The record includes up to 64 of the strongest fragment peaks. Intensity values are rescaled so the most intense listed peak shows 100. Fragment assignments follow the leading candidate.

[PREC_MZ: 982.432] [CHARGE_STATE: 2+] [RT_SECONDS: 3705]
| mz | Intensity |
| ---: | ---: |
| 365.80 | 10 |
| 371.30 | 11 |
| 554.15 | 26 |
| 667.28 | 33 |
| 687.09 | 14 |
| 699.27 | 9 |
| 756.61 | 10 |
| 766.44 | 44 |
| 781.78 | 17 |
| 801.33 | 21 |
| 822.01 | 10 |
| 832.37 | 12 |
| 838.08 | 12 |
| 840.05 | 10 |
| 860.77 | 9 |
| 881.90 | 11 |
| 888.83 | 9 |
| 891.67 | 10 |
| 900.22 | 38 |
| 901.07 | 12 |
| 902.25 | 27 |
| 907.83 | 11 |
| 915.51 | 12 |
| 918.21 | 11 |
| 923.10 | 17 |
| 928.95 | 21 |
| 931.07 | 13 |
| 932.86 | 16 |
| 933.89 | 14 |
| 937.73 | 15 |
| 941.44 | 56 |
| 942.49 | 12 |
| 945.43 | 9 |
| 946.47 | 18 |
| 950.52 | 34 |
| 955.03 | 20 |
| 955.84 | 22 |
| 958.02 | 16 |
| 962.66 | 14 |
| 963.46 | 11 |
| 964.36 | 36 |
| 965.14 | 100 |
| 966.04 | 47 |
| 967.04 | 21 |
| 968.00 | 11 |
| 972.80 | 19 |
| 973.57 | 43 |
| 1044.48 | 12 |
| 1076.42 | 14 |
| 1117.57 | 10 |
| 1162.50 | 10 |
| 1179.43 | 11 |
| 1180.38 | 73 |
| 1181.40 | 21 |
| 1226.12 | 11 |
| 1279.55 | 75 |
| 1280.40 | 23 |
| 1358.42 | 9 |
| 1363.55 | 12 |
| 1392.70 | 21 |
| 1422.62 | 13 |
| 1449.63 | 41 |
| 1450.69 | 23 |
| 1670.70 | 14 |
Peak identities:
554.15 b(7)-H2O
667.28 b(8)-H2O
687.09 y(5)
766.44 b(9)-H2O
781.78 y(13)^2
801.33 y(6)
832.37 y(14)^2
902.25 y(7)
918.21 y(17)^2
973.57 prec-H2O^2
1044.48 b(11)-H2O
1162.50 y(9)-H2O
1180.38 y(9)
1181.40 y(9)+i
1279.55 y(10)
1280.40 y(10)+i
1392.70 y(11)
1422.62 b(14)-H2O
1449.63 y(12)
1450.69 y(12)+i
1670.70 b(16)
Best match: EGGGTIGIVDYTNYDDM[Oxidation]K
Confidence: medium, 65%
Other possibilities: EGGGTLGIVDYTNYDDM[Oxidation]K - very low, 30%
Neutral mass: 1962.849 Da

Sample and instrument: Protease: trypsin. The fragments were produced by CID. MS2 resolution: low (0.5 m/z tolerance).